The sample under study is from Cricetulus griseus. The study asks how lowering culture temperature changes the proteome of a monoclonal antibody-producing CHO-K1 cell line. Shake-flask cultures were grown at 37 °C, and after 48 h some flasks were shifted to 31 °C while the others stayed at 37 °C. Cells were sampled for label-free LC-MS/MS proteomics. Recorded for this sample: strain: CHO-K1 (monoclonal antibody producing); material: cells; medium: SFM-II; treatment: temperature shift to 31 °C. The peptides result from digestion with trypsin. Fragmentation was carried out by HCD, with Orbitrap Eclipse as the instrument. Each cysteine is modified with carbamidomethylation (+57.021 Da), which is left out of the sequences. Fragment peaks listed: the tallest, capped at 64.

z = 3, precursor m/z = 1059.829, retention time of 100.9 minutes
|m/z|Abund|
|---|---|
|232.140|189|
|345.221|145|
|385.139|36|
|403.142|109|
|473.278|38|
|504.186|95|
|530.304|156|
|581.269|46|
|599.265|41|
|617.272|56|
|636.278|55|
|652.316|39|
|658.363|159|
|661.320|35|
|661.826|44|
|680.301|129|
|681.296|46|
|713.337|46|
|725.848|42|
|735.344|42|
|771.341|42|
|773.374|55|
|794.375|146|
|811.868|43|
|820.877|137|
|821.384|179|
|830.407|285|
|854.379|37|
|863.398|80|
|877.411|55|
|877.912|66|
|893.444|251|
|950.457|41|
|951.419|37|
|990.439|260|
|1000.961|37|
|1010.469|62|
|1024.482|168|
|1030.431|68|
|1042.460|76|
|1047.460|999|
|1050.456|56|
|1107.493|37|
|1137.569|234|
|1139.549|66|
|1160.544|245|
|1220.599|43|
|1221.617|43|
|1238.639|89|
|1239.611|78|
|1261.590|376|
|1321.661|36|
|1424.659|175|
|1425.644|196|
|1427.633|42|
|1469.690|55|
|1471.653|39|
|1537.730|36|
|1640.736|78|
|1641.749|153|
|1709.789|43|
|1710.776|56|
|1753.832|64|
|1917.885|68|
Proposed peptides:
1) VASGNDHLVMLTTEGDLYTLGCGDQGQLGR 99%
Modified residues: only the fixed ones; Formula: C132H213N39O48S2; Calculated monoisotopic mass: 3176.4867 Da; Explained intensity: 74%; Neutral mass: 3176.465 Da; Order taken from the database: V1-H7, T12-E14, G15-D16, G23-D24, G29-R30
Peaks accounted for:
  232.140 y2
  345.221 y3
  473.278 y4
  530.304 y5
  658.363 y6
  830.407 y8
  990.439 y9
  1047.460 y10
  1160.544 y11
  1261.590 y12
  1424.659 y13
  1537.730 y14
  1709.789 y16
  681.296 b7
  794.375 b8
  893.444 b9
  1024.482 b10
  1137.569 b11
  1640.736 b16
  820.877 b16 2+
  1753.832 b17
  877.411 b17 2+
  1030.431 y10-NH3
  1220.599 b12-H2O
  1321.661 b13-H2O
  661.320 b13-H2O 2+
  661.826 b13-NH3 2+
  725.848 b14-H2O 2+
  811.868 b16-H2O 2+
  1000.961 b19-NH3 2+
  403.142 internal-TEGD
  821.384 b16 2+ 13C
  877.912 b17 2+ 13C
  1641.749 b16 13C